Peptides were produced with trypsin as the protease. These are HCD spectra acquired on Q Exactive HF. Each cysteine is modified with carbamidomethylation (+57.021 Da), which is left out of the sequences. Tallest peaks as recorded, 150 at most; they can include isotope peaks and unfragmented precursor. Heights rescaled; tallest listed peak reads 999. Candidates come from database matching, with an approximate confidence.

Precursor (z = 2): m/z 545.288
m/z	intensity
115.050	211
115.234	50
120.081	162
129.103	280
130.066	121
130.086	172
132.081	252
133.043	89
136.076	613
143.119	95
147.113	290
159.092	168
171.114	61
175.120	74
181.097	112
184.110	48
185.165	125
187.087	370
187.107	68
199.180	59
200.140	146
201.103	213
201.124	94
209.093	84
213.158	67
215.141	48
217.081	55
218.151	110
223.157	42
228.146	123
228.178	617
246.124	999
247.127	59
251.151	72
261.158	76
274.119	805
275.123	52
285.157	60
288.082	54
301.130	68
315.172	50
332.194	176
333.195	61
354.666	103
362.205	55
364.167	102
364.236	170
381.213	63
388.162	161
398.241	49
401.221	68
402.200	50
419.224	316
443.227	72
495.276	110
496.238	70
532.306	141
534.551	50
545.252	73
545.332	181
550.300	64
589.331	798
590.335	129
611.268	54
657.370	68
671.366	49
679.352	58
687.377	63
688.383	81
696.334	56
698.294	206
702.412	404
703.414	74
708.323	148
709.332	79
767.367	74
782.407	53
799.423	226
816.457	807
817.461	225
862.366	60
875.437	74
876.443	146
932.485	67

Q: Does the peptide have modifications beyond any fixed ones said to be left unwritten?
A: No, there is none to report.

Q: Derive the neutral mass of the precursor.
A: In daltons, 1088.561, from (m/z − 1.00728) × 2.

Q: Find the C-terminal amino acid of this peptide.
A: Lysine (K).

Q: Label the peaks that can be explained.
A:
y1-H2O 129.103
y1-NH3 130.086
internal LG-CO 143.119
y1 147.113
W immonium 159.092
internal LG 171.114
y2-H2O 200.140
y2-NH3 201.124
y2 218.151
a2 246.124
a2 13C 247.127
b2 274.119
b2 13C 275.123
internal NLG 285.157
internal WN 301.130
y3 332.194
y3 13C 333.195
b3 388.162
internal NLGL 398.241
y4-NH3 402.200
y4 419.224
y5 532.306
y6 589.331
y6 13C 590.335
y7 702.412
y7 13C 703.414
y8-NH3 799.423
y8 816.457
y8 13C 817.461

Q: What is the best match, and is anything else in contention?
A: SWNLGLSNAK, 99%

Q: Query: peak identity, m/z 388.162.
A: You are looking at b3 at m/z 388.162, which corresponds to the first 3 residues (SWN), charge 1+.